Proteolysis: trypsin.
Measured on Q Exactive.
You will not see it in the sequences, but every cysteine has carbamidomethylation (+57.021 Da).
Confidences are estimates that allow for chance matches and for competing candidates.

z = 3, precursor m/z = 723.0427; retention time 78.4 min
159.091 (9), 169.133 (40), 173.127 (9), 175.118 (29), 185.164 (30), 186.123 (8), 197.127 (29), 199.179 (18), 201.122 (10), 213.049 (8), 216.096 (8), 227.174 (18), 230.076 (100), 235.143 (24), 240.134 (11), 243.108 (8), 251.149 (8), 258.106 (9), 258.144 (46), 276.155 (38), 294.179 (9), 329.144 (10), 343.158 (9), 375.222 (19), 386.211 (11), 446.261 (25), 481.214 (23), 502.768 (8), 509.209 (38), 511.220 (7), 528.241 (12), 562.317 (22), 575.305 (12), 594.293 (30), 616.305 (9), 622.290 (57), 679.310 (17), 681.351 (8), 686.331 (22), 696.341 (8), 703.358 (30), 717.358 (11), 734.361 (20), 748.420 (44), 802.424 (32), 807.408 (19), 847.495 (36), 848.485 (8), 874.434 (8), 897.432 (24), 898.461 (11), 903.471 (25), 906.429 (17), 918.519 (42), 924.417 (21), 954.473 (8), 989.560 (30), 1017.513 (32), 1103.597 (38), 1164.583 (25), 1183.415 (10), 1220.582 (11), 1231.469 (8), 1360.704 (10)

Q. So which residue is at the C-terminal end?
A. The residue is lysine (K).

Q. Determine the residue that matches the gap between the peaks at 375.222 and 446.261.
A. The gap amounts to 71.039; the matching residue is alanine (A) at residue mass 71.037.

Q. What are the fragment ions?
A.
276.155 → y2
375.222 → y3
446.261 → y4
575.305 → y5
703.358 → y6
802.424 → y7
903.471 → y8
1017.513 → y9
1164.583 → y10
1360.704 → y12
243.108 → b3
509.209 → b5
622.290 → b6
679.310 → b7
807.408 → b8
258.144 → y2-H2O
686.331 → y6-NH3
481.214 → a5
594.293 → a6
717.358 → prec-NH3 3+
329.144 → internal QEA

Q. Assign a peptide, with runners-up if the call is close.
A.
  GGQEHLGKPVFNTVQEAVEK (very strong, 99%)

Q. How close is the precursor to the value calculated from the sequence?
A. The calculated m/z equals 723.0429; accordingly, the error equals -0.3 ppm.

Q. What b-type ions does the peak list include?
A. b3, b5, b6, b7 and b8.

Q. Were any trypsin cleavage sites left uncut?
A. None were missed.